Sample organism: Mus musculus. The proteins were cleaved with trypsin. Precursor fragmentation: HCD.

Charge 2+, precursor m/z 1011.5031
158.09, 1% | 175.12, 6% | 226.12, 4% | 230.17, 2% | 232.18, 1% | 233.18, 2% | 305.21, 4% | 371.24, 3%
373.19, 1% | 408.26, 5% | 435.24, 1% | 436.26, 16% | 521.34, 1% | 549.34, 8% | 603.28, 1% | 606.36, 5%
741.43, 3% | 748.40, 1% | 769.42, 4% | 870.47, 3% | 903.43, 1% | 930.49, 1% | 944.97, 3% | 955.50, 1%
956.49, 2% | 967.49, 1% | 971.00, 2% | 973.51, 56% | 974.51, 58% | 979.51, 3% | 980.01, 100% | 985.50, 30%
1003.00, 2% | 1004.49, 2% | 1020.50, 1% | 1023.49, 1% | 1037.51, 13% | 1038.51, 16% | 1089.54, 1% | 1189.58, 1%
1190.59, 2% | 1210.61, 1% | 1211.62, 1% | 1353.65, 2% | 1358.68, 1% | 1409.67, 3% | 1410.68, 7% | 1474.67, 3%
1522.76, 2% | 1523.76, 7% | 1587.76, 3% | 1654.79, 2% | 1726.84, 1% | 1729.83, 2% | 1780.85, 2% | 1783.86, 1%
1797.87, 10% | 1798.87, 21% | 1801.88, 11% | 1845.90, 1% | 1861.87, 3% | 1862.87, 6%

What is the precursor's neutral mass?
2020.992 Da; that is (m/z − 1.00728) times 2.

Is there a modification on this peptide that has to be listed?
Yes, the following: a TMTpro tag on the N-terminus and oxidation on M13.

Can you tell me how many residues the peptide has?
It has 14 residues.

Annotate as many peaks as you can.
* 158.09 = y1-17
* 175.12 = y1
* 305.21 = whole tag
* 371.24 = y3-64
* 373.19 = int(PQF)
* 408.26 = a1
* 435.24 = y3
* 436.26 = b1
* 521.34 = a2
* 549.34 = b2
* 603.28 = int(PQFTE)
* 606.36 = b3
* 741.43 = a4
* 748.40 = y6-64
* 769.42 = b4
* 870.47 = b5
* 967.49 = b6-18
* 973.51 = y8-64
* 974.51 = y8-64 13C
* 979.51 = parent-64^2
* 985.50 = b6
* 1037.51 = y8
* 1038.51 = y8 13C
* 1189.58 = y10-64
* 1210.61 = b8
* 1211.62 = b8 13C
* 1409.67 = y12-64
* 1522.76 = y13-64
* 1587.76 = b11

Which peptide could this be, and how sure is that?
(tmtpro)-MLGYTDPQFTELM(ox)R
P(correct): 0.99

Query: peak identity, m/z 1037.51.
Assignment for m/z 1037.51: y8, i.e. the last 8 residues (PQFTELMR), charge 1+.

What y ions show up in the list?
y1, y3 and y8.

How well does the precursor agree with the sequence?
Since the calculated m/z is 1011.5034, the error works out to -0.3 ppm.

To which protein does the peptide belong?
Citrate synthase, mitochondrial (Cs, Q9CZU6), residues 243 to 256; the same sequence is also encoded elsewhere (other genes: 1).